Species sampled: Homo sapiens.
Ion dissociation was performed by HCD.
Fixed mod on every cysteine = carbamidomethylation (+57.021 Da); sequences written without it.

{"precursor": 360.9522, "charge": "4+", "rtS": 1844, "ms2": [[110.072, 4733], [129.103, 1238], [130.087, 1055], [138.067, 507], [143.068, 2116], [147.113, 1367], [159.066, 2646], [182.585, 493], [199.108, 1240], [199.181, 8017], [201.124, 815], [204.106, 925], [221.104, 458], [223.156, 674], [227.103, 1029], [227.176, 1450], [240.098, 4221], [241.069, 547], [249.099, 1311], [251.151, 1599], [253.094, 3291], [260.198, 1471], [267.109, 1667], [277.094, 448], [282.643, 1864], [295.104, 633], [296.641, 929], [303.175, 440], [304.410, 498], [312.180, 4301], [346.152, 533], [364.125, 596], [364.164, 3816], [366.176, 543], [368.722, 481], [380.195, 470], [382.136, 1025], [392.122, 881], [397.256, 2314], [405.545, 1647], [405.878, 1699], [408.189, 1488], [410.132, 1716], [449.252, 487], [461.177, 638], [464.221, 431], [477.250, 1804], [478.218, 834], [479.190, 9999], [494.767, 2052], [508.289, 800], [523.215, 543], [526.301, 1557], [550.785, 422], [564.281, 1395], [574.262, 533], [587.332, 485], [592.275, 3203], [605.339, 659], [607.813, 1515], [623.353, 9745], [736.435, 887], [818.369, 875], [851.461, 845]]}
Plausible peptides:
#1 LLPEHDLPEHLK	very strong, 99%
PTMs: none | Chemical formula: C66H105N17O19 | Calculated mass: 1439.7773 Da | Precursor mass error: +1.7 ppm | Source protein: Lactosylceramide alpha-2,3-sialyltransferase (ST3GAL5, Q9UNP4) | Protein positions: 177-188 | Organism: Homo sapiens | Observed mass: 1439.780 Da | Residues the ladder does not order: P3-E4
Annotation:
  110.072 H immonium
  129.103 y1-H2O
  130.087 y1-NH3
  147.113 y1
  199.108 int(PE-CO)
  199.181 a2
  223.156 int(HL-CO)
  227.103 int(PE)
  227.176 b2
  249.099 int(EH-H2O)
  251.151 int(HL)
  253.094 int(HD)
  260.198 y2
  267.109 int(EH)
  303.175 y5-H2O++
  304.410 y10++++
  312.180 y5++
  346.152 int(PEH-H2O)
  364.125 int(EHD-H2O)
  364.164 int(PEH)
  366.176 int(HDL)
  368.722 y6++
  380.195 int(EHL)
  382.136 int(EHD)
  397.256 y3
  405.545 y10+++
  405.878 y10+++ isotope
  477.250 int(LPEH)
  479.190 int(PEHD)
  494.767 y8++
  508.289 y4-H2O
  526.301 y4
  592.275 int(PEHDL)
  605.339 y5-H2O
  607.813 y10++
  623.353 y5
  736.435 y6
  851.461 y7